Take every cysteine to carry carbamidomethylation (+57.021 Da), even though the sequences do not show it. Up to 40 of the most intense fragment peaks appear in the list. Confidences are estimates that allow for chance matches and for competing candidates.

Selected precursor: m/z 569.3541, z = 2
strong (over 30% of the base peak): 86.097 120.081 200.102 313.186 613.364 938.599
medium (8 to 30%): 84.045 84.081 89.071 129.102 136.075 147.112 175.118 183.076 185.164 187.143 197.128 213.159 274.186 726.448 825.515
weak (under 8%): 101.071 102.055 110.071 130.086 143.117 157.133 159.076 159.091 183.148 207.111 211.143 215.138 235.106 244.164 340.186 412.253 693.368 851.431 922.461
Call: AQLVIPIEVR - very high
Monoisotopic mass: 1136.6917 Da | Precursor mass error: +1.7 ppm | Bonds covered: 6 of 9 | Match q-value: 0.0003 | Source protein: DNA-directed RNA polymerase subunit beta (rpoB, A0T0D7) | Position in protein: 73-82 | Species: Phaeodactylum tricornutum | Neutral mass: 1136.694 Da | Order taken from the database: A1-Q2, P6-E8
Marked peaks:
m/z 84.045: Imm-E-H2O
m/z 86.097: Imm-L/I
m/z 101.071: Imm-Q
m/z 102.055: Imm-E
m/z 175.118: y1
m/z 183.076: b2-NH3
m/z 183.148: IP-CO internal
m/z 185.164: LV-CO internal
m/z 200.102: b2
m/z 211.143: IP internal
m/z 213.159: LV internal
m/z 274.186: y2
m/z 313.186: b3
m/z 340.186: PIE internal
m/z 412.253: b4
m/z 613.364: y5
m/z 726.448: y6
m/z 825.515: y7
m/z 938.599: y8

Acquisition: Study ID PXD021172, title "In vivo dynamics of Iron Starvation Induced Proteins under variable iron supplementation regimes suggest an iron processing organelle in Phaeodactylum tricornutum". Source organism: Phaeodactylum tricornutum. Conditions of this sample: material: cells. Protease for the digest: trypsin. Measurements were performed with Q Exactive Plus as the instrument.